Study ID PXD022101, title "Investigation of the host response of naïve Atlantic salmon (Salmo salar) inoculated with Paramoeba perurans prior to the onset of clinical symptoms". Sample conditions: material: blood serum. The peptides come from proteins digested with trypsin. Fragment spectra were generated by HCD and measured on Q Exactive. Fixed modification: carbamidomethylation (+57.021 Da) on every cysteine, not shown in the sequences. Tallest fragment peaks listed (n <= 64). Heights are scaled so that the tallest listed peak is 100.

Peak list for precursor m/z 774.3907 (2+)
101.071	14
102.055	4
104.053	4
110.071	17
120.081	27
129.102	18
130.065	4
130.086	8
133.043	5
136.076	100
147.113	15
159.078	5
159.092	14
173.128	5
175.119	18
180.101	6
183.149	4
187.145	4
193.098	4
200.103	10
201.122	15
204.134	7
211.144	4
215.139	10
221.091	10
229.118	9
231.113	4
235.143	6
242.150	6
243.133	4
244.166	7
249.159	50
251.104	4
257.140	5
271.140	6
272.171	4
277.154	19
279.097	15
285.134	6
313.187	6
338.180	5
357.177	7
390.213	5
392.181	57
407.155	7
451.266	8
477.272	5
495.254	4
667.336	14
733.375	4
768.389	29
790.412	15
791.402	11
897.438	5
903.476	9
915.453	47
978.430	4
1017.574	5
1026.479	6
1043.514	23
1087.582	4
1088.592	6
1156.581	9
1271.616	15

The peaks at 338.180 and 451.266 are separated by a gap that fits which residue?
The residue matching the gap of 113.086 is leucine or isoleucine (L/I), residue mass 113.084.

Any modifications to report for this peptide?
None.

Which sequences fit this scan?
LYDLQFTSELYR
Reliability: 99%
Close rivals: nothing close

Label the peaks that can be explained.
  101.071 imm(Q)
  102.055 imm(E)
  120.081 imm(F)
  136.076 imm(Y)
  175.119 y1
  201.122 int. DL-CO
  215.139 int. EL-CO
  229.118 int. DL
  242.150 int. LQ
  243.133 int. EL
  249.159 a2
  251.104 int. YD-CO
  277.154 b2
  279.097 int. YD
  338.180 y2
  357.177 int. DLQ
  392.181 b3
  451.266 y3
  667.336 y5
  768.389 y6
  897.438 y7-H2O
  915.453 y7
  1026.479 y8-NH3
  1043.514 y8
  1271.616 y10

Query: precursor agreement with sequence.
Against the calculated m/z of 774.3907, the error is +0.1 ppm.

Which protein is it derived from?
Galectin-3-binding protein (LG3BP, B5X3W8), residues 386 to 397; it is shared, with other genes numbering 1.

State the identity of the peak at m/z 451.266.
m/z 451.266 is labelled y3, which refers to the last 3 residues (LYR), charge 1+.